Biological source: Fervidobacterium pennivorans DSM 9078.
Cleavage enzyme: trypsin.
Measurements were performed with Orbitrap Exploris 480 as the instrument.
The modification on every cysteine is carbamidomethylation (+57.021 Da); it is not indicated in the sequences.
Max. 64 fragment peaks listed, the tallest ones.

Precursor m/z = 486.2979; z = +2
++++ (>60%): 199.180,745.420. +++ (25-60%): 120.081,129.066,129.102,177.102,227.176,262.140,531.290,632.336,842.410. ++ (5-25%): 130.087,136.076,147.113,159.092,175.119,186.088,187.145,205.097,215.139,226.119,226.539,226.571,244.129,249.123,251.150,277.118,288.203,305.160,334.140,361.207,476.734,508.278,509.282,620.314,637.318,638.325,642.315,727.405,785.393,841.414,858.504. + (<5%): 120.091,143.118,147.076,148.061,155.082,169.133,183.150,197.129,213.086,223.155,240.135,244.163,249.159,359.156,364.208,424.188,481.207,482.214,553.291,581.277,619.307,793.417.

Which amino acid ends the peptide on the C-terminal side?
R (arginine).

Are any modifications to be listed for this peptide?
No.

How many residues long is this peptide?
9 residues in total.

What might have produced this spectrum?
LILTGGEIR
Certainty: 0.99
Competing matches: nothing close

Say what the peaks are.
y1 175.119
a2 199.180
b2 227.176
y2 288.203
y7-H2O²⁺ 364.208
y5 531.290
y6 632.336
y7-H2O 727.405
y7 745.420
y8 858.504
Probable second peptide in the scan: GAGFEFVDK [z=2] - b2 129.066, y1 147.113, b3 186.088, y2 262.140, y3 361.207, y4 508.278, y5 637.318, y7 841.414